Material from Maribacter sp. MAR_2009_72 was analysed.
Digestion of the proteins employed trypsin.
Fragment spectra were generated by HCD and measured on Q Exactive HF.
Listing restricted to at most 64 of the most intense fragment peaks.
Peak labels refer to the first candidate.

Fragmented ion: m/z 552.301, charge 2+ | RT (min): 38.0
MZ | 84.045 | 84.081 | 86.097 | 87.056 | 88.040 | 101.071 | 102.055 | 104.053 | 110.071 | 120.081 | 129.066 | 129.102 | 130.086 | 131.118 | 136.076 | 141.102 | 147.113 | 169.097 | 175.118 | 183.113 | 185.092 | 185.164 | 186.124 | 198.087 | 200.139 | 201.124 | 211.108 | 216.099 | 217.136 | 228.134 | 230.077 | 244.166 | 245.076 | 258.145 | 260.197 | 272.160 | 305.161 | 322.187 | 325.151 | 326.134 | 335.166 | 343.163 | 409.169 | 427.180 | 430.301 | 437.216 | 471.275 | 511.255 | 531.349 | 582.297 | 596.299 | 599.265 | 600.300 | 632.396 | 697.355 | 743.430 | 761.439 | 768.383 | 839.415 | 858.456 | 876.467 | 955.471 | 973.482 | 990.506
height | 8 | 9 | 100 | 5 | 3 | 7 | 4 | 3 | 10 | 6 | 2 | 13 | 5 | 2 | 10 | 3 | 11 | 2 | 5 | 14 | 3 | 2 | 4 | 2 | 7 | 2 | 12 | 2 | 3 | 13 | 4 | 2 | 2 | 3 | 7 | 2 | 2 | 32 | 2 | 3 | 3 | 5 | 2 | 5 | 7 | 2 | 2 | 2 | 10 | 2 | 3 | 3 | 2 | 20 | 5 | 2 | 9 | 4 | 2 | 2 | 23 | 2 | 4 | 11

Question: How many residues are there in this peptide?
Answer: Length: 10 residues.

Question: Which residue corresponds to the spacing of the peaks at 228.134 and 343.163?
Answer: The gap is 115.029, which matches aspartate (D), residue mass 115.027.

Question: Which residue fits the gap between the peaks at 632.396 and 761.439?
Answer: Taking the difference yields 129.043, in agreement with glutamate (E), residue mass 129.043.

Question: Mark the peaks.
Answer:
y1 +K: 147.113
y2 +L: 260.197
y4 +GL: 430.301
y5 +T: 531.349
y6 +T: 632.396
y7 +E: 761.439
y8 +D: 876.467
y9 +N: 990.506
b2 +LN: 228.134
b3 +D: 343.163
y1-H2O: 129.102
y1-NH3: 130.086
y7-H2O: 743.430
y8-H2O: 858.456
y9-NH3: 973.482
b2-NH3: 211.108
b3-H2O: 325.151
b3-NH3: 326.134
a2: 200.139
internal-ND: 230.077
internal-DE: 245.076
internal-TGL: 272.160
immonium E-H2O: 84.045
immonium K-NH3: 84.081
immonium L/I: 86.097
immonium N: 87.056
immonium D: 88.040
immonium E: 102.055

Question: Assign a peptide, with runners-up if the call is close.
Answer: LNDETTGLLK
Certainty: 99%

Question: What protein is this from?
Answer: Nucleoid associated protein NdpA (SAMN05192540_2257, A0A1H4PG28, Maribacter dokdonensis), residues 35 to 44; number of other genes with the same peptide: 2.